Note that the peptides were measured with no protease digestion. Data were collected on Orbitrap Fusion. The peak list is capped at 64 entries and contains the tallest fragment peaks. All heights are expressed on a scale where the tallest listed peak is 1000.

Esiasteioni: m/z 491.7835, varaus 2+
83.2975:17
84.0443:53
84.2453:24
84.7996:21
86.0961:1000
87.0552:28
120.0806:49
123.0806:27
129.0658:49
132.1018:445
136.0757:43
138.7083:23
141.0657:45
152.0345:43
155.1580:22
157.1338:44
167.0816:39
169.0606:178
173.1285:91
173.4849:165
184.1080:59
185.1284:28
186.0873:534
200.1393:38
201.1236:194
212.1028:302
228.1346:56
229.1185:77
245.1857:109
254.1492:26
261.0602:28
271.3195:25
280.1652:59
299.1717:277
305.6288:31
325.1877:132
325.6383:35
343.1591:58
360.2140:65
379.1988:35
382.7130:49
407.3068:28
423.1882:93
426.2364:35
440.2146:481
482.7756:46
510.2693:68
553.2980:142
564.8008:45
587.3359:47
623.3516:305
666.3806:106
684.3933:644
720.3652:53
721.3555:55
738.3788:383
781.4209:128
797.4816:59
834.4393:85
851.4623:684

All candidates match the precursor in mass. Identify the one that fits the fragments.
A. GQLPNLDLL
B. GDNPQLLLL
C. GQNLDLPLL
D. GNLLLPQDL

Answer: A
For the b and y ions, the match counts are 12 for A, 4 for B, 6 for C and 2 for D.

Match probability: 0.99
Fragment ions: [(86.10, "imm L/I"), (851.46, "b8"), (684.39, "y6"), (186.09, "b2"), (440.21, "int(PNLD)"), (132.10, "y1"), (738.38, "b7"), (623.35, "b6"), (212.10, "int(PN)"), (299.17, "b3"), (201.12, "int(LD-CO)"), (169.06, "b2-NH3"), (553.30, "int(PNLDL)"), (325.19, "int(LPN)"), (245.19, "y2"), (666.38, "y6-H2O"), (834.44, "b8-NH3"), (229.12, "int(LD)"), (510.27, "b5"), (360.21, "y3"), (184.11, "int(PN-CO)"), (797.48, "y7"), (343.16, "int(NLD)"), (228.13, "int(NL)"), (721.36, "b7-NH3"), (720.37, "b7-H2O"), (84.04, "imm Q-NH3"), (587.34, "y5"), (482.78, "prec-H2O²⁺"), (200.14, "int(NL-CO)"), (379.20, "b4-NH3"), (87.06, "imm N")]